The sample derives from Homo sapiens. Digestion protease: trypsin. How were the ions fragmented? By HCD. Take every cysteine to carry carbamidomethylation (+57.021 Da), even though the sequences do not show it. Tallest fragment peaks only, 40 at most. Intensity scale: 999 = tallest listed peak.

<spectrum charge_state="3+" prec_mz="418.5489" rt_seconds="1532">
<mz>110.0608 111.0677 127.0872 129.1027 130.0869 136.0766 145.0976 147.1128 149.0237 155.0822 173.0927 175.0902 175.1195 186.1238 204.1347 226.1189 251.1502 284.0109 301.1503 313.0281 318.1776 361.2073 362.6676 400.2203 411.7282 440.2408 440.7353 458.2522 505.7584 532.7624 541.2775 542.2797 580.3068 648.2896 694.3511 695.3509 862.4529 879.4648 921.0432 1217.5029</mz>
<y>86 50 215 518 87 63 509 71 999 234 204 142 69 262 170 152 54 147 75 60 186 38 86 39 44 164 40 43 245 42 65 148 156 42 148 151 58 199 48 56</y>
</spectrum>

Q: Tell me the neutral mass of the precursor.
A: 1252.625 Da, which is the difference m/z − 1.00728 multiplied by 3.

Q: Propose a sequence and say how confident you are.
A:
#1 ATAMGKNYVNGK - 0.99

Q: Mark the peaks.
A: 129.1027 y1-H2O, 130.0869 y1-NH3, 136.0766 imm Y, 145.0976 a2, 147.1128 y1, 155.0822 b2-H2O, 173.0927 b2, 186.1238 y2-H2O, 204.1347 y2, 226.1189 b3-H2O, 301.1503 y3-NH3, 318.1776 y3, 400.2203 y4-NH3, 411.7282 y7²⁺, 440.2408 y8²⁺, 505.7584 y9²⁺, 532.7624 y10-NH3²⁺, 541.2775 y10²⁺, 542.2797 b6-H2O, 580.3068 y5, 694.3511 y6, 879.4648 y8

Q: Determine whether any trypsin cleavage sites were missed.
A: 1 skipped, after K6.

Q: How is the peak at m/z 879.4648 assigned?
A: It is y8 at m/z 879.4648: the last 8 residues (GKNYVNGK), charge 1+.

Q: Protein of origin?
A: Proteasome subunit alpha type-2 (PSMA2, P25787), residues 160 to 171.

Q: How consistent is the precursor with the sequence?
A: Expected m/z 418.5484; deviation +1.2 ppm.